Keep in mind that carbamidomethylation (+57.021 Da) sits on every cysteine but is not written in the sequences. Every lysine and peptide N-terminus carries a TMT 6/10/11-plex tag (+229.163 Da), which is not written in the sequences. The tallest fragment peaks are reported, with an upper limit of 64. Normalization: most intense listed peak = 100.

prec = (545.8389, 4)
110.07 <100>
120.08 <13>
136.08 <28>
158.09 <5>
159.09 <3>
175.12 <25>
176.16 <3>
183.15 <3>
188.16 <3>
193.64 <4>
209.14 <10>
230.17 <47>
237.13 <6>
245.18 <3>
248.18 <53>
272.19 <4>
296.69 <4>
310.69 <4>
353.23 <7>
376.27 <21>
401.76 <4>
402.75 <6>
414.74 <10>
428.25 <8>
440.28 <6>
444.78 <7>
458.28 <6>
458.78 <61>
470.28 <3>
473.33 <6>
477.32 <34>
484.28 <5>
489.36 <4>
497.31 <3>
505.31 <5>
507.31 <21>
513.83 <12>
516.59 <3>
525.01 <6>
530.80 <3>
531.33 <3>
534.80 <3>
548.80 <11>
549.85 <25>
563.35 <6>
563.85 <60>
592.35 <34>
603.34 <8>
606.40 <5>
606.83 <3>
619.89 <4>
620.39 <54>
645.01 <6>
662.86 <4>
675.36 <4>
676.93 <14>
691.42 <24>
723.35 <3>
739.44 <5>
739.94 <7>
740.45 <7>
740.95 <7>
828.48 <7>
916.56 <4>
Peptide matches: {"KQSNPLLIHVDTK": "99%"}
Mods: only the fixed ones; Elemental formula: C90[13C]12H173N22[15N]3O26; Monoisotopic mass: 2179.3297 Da; Precursor error: -1.5 ppm; Protein: Prolyl endopeptidase (Prep, Q9QUR6); Protein positions: 665-677; Residues whose order the peaks leave open: K1-S3
Explained peaks: imm(H) at 110.07, HV-CO internal at 209.14, intact tag at 230.17, HV internal at 237.13, y1+ at 376.27, b3++ at 401.76, y5++ at 414.74, b4++ at 458.78, y2+ at 477.32, b9+++ at 497.31, b5++ at 507.31, b6++ at 563.85, y3+ at 592.35, b7++ at 620.39, b8++ at 676.93, y4+ at 691.42, y5+ at 828.48, b4+ at 916.56

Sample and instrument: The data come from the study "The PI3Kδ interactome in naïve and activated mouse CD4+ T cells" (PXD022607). The biological source of the sample is Mus musculus. Experimental condition: material: CD4+ T cell blasts; extract: streptavidin affinity purification; mixed: p110δ-AviTag vs control pull-down, unstimulated vs TCR-stimulated. Enzyme used for proteolysis: trypsin. The mass spectrometer used was Q Exactive Plus, with HCD as the fragmentation method.